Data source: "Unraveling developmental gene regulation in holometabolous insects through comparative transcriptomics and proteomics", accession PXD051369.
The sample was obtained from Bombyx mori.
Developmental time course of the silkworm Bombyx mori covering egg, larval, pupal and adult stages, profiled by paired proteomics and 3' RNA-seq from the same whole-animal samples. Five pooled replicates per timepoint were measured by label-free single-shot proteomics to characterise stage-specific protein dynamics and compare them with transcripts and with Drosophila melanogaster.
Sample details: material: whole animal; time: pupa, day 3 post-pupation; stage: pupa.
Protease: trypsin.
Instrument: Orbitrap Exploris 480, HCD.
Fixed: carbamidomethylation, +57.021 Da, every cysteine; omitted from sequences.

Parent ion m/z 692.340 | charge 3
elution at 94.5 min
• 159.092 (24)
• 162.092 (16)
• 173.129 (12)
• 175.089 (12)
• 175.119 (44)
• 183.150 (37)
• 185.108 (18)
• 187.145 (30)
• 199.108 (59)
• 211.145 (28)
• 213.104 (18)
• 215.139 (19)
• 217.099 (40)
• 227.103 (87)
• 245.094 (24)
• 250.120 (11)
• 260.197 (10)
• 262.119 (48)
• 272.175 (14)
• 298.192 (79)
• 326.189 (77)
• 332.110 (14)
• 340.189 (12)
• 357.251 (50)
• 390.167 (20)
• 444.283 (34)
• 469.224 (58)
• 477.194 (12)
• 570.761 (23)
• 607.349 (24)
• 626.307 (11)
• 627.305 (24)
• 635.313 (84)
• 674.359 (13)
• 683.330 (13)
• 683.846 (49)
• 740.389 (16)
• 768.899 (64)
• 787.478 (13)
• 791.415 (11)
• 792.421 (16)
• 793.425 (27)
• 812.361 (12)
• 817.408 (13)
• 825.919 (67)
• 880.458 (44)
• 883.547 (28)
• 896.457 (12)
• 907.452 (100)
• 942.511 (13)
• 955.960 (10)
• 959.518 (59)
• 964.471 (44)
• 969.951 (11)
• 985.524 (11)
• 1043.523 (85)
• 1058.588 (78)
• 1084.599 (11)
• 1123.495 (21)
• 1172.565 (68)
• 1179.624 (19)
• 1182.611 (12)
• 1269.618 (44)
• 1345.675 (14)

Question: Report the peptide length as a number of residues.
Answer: Residue count: 17.

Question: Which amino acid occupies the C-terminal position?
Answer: Residue: arginine (R).

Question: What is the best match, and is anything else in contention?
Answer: FNYNGLLIGRDEVDYMR, probability 99%

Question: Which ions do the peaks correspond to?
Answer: y15++ at 907.452, y14++ at 825.919, y13++ at 768.899, y3 at 469.224, y11++ at 683.846, b2 at 262.119, y16++ at 964.471, y1 at 175.119, b2-NH3 at 245.094, y10++ at 627.305, y9++ at 570.761, y9-NH3 at 1123.495, y12++ at 740.389, y14-NH3++ at 817.408, y6 at 812.361, y16-NH3++ at 955.960

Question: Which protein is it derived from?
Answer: Phosphoribosylaminoimidazole carboxylase (732910, Q1HQ66), residues 153 to 169 (shared; other genes: 1).

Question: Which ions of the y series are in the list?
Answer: y1, y3, y6, y9, y10, y11, y12, y13, y14, y15 and y16.

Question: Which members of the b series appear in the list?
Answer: b2.

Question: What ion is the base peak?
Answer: The peak at m/z 907.452 is assigned to y15++, which represents the last 15 residues (YNGLLIGRDEVDYMR), charge 2+.